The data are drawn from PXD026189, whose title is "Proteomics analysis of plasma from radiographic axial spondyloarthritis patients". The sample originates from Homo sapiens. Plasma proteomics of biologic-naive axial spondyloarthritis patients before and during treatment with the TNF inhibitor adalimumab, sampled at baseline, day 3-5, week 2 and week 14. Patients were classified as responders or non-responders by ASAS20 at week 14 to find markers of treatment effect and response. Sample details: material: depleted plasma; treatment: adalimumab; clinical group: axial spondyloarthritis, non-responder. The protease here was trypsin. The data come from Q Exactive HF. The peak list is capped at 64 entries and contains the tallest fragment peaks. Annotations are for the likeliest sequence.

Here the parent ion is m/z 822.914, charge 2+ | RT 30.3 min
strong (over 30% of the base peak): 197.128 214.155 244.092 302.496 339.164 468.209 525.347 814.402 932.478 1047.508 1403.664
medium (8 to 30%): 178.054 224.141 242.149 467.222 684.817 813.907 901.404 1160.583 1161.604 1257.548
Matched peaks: 525.347 is y4, 932.478 is y7, 1047.508 is y8, 1160.583 is y9, 1403.664 is y11, 242.149 is b2, 1257.548 is b10, 224.141 is b2-H2O, 339.164 is b3-NH3, 467.222 is b4-H2O, 468.209 is b4-NH3, 684.817 is b11-NH3²⁺, 214.155 is a2, 813.907 is precursor-H2O²⁺, 814.402 is precursor-NH3²⁺, 244.092 is int. NE
Hits:
* QLNEIN[Deamidated]YEDHKLK (confidence 99%)
Modified residues: deamidation on N6
Chemical formula: C72H113N19O25
Calculated mass: 1643.8155 Da
Share of listed intensity explained: 84%
Backbone bonds with an ion: 6 of 12
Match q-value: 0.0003
Source protein: Complement factor B (CFB, P00751)
Position in protein: 338-350
Species: Homo sapiens
Observed mass: 1643.813 Da
Order not fixed by the main ion series: Q1-L2, N3-E4, Y7-D9, K11-K13